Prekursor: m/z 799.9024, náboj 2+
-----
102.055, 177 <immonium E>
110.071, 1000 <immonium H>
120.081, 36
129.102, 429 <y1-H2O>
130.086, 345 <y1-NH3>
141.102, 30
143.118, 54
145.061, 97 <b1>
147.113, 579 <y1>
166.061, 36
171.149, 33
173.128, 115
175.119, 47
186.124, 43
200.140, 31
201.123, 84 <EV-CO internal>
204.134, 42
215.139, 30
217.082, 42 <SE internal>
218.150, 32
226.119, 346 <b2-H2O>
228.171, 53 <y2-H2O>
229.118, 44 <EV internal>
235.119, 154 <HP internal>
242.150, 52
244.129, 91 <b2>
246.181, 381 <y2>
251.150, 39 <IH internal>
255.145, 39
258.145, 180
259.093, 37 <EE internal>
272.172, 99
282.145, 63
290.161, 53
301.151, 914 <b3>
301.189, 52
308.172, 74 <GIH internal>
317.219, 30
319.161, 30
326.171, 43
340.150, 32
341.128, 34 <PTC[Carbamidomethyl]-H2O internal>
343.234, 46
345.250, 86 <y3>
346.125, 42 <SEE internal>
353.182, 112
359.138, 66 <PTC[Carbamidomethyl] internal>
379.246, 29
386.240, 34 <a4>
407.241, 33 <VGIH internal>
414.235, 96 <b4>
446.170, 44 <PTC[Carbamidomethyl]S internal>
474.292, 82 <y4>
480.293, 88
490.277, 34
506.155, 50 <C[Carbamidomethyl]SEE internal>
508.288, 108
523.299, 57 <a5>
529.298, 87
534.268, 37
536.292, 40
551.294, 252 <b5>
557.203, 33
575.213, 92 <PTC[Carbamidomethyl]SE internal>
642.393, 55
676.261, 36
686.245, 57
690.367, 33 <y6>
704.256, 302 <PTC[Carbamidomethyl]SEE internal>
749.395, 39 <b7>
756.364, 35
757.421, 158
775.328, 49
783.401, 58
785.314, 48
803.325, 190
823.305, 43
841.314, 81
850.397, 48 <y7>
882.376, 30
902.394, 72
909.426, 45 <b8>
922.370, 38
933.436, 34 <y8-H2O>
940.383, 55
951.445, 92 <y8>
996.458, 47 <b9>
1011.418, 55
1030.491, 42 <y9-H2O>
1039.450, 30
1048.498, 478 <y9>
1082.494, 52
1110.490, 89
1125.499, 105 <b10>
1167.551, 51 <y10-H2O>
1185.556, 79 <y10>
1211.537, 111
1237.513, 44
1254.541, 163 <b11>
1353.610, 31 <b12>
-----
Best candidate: [Carbamyl]-TVGIHPTC[Carbamidomethyl]SEEVVK
Certainty: 99%
Modifications: carbamylation on the N-terminus and carbamidomethylation on C8
Elemental formula: C67H111N19O24S
Backbone bonds with an ion: 13 of 13
Organism: Homo sapiens

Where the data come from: Organism of origin: Homo sapiens. Sample conditions: clinical group: histologically normal; time: adult; material: CD4+ T cells; extract: basic reversed-phase peptide fractionation; method: basic reversed-phase fractionation, LTQ Orbitrap Velos; fraction: 20. Digest: trypsin. Fragmentation used: HCD.